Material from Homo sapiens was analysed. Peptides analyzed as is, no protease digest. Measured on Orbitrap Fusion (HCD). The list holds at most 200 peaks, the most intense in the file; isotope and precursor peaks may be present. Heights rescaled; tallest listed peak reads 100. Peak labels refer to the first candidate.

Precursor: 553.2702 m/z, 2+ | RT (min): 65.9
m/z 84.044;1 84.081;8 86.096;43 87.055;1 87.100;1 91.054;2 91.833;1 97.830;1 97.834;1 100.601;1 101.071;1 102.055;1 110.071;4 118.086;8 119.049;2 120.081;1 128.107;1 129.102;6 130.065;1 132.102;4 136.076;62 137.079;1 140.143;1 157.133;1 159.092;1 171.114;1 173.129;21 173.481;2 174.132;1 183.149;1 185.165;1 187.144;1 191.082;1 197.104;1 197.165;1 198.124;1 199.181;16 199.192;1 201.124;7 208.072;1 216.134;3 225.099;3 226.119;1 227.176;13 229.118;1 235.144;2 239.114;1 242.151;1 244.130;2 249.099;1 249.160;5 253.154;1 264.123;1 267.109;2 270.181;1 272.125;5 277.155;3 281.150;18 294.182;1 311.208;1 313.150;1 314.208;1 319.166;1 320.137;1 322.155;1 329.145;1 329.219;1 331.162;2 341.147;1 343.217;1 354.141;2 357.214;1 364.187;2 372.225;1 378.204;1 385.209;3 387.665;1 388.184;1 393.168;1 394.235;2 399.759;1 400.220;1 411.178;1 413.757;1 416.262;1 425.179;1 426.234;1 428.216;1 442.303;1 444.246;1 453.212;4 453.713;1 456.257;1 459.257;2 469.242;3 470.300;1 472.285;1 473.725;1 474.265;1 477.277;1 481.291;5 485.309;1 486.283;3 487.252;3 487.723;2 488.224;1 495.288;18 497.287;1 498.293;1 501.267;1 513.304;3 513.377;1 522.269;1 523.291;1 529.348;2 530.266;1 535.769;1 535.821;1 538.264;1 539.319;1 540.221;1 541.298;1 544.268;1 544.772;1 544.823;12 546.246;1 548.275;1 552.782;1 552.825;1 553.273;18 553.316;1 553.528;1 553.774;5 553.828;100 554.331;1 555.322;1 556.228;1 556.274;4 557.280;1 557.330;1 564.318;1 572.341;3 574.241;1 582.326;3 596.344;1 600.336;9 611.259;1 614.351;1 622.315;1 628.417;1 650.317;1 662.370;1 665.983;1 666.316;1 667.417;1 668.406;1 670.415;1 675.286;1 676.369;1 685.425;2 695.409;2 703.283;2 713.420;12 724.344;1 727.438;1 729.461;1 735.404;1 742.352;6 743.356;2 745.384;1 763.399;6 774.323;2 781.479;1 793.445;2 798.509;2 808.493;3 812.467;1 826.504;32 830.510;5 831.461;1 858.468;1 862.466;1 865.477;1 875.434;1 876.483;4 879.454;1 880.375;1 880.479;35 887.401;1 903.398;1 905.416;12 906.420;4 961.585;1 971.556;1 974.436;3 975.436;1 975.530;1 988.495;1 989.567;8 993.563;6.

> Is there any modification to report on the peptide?
Modifications to report: none.

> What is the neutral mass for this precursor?
1104.526 Da, which is the difference m/z − 1.00728 multiplied by 2.

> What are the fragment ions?
  132.102 y1
  469.242 y4
  556.274 y5
  742.352 y6
  905.416 y7
  453.212 y7^2
  201.124 b2
  364.187 b3
  903.398 b7
  974.436 b8
  487.723 b8^2
  226.119 y4-18^2
  538.264 y5-18
  724.344 y6-18
  887.401 y7-18
  173.129 a2
  544.268 parent-18^2
  553.273 parent^2
  354.141 internal SHE
  393.168 internal WSH-18
  411.178 internal WSH
  425.179 internal SHEA
  540.221 internal WSHE
  574.241 internal YWSH
  84.044 immonium E-18
  86.096 immonium L/I
  102.055 immonium E
  110.071 immonium H
  136.076 immonium Y
  159.092 immonium W
  87.100 immonium L/I 13C
  137.079 immonium Y 13C
  174.132 a2 13C
  453.713 y7^2 13C
  488.224 b8^2 13C
  544.772 parent-18^2 13C
  553.774 parent^2 13C
  557.280 y5 13C
  743.356 y6 13C
  906.420 y7 13C
  975.436 b8 13C

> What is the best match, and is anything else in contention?
SLYWSHEAL
Assignment confidence: secure
Also possible: n/a
Another precursor seems to contribute: ILSKDGVLYV (2+, m/z 553.83): y1 118.086, b2 227.176, y2 281.150, b3 314.208, y3 394.235, b4 442.303, b5 557.330, b6 614.351, b7 713.420, y7 793.445, b8 826.504, y8 880.479, b9 989.567, y9 993.563